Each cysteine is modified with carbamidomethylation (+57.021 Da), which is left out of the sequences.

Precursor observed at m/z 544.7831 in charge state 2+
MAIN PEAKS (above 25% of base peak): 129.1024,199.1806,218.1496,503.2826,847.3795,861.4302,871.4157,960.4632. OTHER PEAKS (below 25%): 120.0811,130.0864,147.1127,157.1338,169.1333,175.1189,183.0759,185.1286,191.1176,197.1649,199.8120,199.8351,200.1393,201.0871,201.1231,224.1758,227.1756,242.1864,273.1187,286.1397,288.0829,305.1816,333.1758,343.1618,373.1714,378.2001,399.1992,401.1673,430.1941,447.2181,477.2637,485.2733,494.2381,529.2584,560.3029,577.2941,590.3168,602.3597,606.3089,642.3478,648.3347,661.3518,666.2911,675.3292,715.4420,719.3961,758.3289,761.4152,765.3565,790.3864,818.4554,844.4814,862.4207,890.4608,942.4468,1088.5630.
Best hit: KLGDDLNDAK 99%
Modified residues: none
Chemical formula: C45H77N13O18
Precursor error: +0.6 ppm
Explained intensity: 49%
Backbone bonds with an ion: 8 of 9
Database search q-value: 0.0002
Protein's organism: Apis mellifera
Identified fragments: y1-H2O at 129.1024, y8 at 847.3795, y9 at 960.4632, b8 at 871.4157, y2 at 218.1496, y1 at 147.1127, y1-NH3 at 130.0864, y5 at 560.3029, prec at 1088.5630, y6 at 675.3292, y4 at 447.2181, y3 at 333.1758, y2-NH3 at 201.1231, LGDD internal at 401.1673, b5 at 529.2584, GDD internal at 288.0829, b2 at 242.1864, b9 at 942.4468, y4-NH3 at 430.1941, y2-H2O at 200.1393, b6 at 642.3478, DLN internal at 343.1618, LGD internal at 286.1397, b2-H2O at 224.1758
Probable co-eluting peptide: LIAEASPTSAK, charge 2, m/z 544.30; its peaks: b2 at 227.1756, y3 at 305.1816, y5 at 503.2826, y6 at 590.3168, y7 at 661.3518, y9 at 861.4302

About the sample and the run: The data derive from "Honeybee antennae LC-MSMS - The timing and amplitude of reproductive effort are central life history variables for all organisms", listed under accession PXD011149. The biological source of the sample is Apis mellifera. Digestion of the proteins employed trypsin. Acquisition was done on Q Exactive.